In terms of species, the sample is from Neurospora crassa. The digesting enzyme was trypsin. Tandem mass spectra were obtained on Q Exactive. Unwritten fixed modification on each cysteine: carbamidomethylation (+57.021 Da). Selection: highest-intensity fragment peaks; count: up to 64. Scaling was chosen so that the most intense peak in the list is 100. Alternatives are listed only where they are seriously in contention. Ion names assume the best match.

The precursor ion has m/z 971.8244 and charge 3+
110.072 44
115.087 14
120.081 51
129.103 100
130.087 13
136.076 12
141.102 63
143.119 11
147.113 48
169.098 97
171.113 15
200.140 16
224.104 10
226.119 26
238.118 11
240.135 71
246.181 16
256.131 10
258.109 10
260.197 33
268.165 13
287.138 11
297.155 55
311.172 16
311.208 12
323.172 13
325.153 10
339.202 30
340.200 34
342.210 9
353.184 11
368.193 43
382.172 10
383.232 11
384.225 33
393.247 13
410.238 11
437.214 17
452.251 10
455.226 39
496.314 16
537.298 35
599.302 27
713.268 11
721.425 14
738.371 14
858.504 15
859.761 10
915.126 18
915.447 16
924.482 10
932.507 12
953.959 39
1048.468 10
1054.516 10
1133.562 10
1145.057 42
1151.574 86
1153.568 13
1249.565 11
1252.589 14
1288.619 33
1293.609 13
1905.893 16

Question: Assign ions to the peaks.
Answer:
  147.113 y1
  246.181 y2
  393.247 y3
  537.298 y5
  721.425 y7
  1054.516 y10
  1151.574 y11
  1288.619 y12
  1905.893 y17
  1145.057 y21 2+
  171.113 b2
  268.165 b3
  339.202 b4
  410.238 b5
  129.103 y1-H2O
  130.087 y1-NH3
  1133.562 y11-H2O
  1252.589 b26-NH3 2+
  143.119 a2
  311.208 a4
  240.135 int(APA)
  297.155 int(PAAG)
  311.172 int(APAA)
  368.193 int(PAAGA)
  384.225 int(PSAK)
  455.226 int(PAAGAS)
  110.072 imm(H)
  120.081 imm(F)
  136.076 imm(Y)

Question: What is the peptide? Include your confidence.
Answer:
1) VAPAAGASPSAKPQYTQHPMSDAIGSFVK, confident

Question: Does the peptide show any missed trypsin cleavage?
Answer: Count: 0.

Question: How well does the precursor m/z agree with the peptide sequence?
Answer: The computed m/z is 971.8236; the error is therefore +0.8 ppm.

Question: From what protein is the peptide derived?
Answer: Endoplasmic reticulum protein (NCU06968, Q7SAI1), residues 147 to 175.

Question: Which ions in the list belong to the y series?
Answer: y1, y2, y3, y5, y7, y10, y11, y12, y17 and y21.